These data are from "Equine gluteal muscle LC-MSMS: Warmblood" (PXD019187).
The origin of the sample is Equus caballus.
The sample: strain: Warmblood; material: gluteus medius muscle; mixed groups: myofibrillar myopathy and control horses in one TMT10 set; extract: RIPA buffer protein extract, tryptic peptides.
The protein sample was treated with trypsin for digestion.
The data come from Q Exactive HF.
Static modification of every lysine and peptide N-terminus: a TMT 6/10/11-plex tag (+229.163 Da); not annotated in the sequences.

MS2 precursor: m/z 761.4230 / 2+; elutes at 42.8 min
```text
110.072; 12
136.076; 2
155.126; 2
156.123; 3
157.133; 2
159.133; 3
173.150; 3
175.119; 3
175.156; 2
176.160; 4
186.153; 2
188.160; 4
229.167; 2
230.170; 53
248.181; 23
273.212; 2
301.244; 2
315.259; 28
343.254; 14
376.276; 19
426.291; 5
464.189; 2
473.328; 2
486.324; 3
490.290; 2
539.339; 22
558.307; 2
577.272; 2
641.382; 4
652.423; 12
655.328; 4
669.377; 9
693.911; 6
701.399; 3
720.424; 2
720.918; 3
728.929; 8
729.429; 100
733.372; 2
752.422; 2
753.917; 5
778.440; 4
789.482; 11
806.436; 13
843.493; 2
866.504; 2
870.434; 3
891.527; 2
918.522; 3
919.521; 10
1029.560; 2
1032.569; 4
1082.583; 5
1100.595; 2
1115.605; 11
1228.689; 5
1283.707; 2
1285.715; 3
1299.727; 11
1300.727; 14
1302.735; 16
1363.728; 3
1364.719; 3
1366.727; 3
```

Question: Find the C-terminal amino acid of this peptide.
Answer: Lysine [K].

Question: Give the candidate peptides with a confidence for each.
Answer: IM[+15.9949]NEHLYK (prob. 99%)

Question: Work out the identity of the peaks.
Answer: 110.072 (immonium H), 136.076 (immonium Y), 230.170 (cleaved tag), 315.259 (a1), 343.254 (b1), 376.276 (y1), 426.291 (b2-CH4SO), 490.290 (b2), 539.339 (y2), 652.423 (y3), 669.377 (b4-CH4SO), 729.429 (precursor-CH4SO++), 733.372 (b4), 752.422 (precursor-H2O++), 789.482 (y4), 806.436 (b5-CH4SO), 870.434 (b5), 918.522 (y5), 919.521 (b6-CH4SO), 1032.569 (y6), 1082.583 (b7-CH4SO), 1115.605 (y7-CH4SO)

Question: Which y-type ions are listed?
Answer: y1, y2, y3, y4, y5 and y6.

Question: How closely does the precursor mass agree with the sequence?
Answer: The expected m/z is 761.4286, making the error -7.4 ppm.